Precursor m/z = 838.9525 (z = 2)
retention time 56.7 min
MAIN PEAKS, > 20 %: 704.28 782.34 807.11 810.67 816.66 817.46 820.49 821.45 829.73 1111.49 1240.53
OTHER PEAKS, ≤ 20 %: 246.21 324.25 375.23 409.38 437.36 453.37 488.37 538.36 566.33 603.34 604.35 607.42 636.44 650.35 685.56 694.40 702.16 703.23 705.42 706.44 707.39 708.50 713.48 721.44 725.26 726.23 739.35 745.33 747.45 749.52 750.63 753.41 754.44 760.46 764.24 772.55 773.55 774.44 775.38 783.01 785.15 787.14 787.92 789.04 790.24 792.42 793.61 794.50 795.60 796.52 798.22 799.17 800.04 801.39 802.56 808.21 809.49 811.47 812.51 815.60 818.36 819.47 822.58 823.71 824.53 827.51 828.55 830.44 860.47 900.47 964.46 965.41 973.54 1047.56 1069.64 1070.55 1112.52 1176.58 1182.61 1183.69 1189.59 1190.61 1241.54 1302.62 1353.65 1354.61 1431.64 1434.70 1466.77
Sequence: LPLLEFM(+15.99)ITDLEAR (0.99)
Modifications: oxidation on M7; Mass error: +3.0 ppm; Share of listed intensity explained: 40%; Bonds covered: 12 of 13; Neutral mass: 1675.890 Da; Residues the ladder does not order: A13-R14
Assigned peaks: 246.21 y2, 324.25 b3, 375.23 y3, 437.36 b4, 488.37 y4, 538.36 a5, 566.33 b5, 603.34 y5, 604.35 y5+i, 704.28 y6, 705.42 y6+i, 713.48 b6, 782.34 y13(2+), 817.46 y7, 818.36 y7+i, 829.73 parent-H2O(2+), 860.47 b7, 964.46 y8, 965.41 y8+i, 973.54 b8, 1111.49 y9, 1112.52 y9+i, 1189.59 b10, 1190.61 b10+i, 1240.53 y10, 1241.54 y10+i, 1302.62 b11, 1353.65 y11, 1354.61 y11+i, 1431.64 b12, 1466.77 y12

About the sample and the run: Sample details: run type: standard; material: synthetic tryptic peptide pool. Mass spectrometer Orbitrap Fusion ETD, fragmentation CID. MS2 resolution: low (0.5 m/z tolerance). These are synthetic peptides, not a digest.